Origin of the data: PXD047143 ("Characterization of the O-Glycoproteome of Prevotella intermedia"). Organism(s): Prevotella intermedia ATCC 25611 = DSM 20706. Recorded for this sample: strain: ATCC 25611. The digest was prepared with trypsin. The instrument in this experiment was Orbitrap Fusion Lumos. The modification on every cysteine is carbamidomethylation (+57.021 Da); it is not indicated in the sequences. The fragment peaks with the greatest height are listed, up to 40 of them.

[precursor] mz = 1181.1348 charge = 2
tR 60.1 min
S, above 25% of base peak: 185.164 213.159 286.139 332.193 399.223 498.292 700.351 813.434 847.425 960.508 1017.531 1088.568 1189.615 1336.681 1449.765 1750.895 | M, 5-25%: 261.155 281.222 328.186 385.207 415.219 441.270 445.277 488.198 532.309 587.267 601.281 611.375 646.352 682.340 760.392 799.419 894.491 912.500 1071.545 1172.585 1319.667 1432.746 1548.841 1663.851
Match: LVIDGLSDVLFTAGLSNNSIANK (secure, 99%)
Modifications: none | Chemical formula: C104H173N27O35 | Monoisotopic mass: 2360.2587 Da | Error: -1.6 ppm | Share of listed intensity explained: 89% | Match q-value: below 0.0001 | Stretches of unproven order: L1-V2, I3-D4, N22-K23
Fragment assignments: a2 at 185.164 | b2 at 213.159 | y2 at 261.155 | int. IDG at 286.139 | int. VID at 328.186 | y3 at 332.193 | int. VIDG at 385.207 | int. IDGL at 399.223 | int. LSDV at 415.219 | b4 at 441.270 | y4 at 445.277 | b5 at 498.292 | y5 at 532.309 | b6 at 611.375 | y6 at 646.352 | y7 at 760.392 | b8 at 813.434 | y8 at 847.425 | b9-H2O at 894.491 | b9 at 912.500 | y9 at 960.508 | y10 at 1017.531 | y11-NH3 at 1071.545 | y11 at 1088.568 | y12-NH3 at 1172.585 | y12 at 1189.615 | y13-NH3 at 1319.667 | y13 at 1336.681 | y14-NH3 at 1432.746 | y14 at 1449.765 | y15 at 1548.841 | y16 at 1663.851 | y17 at 1750.895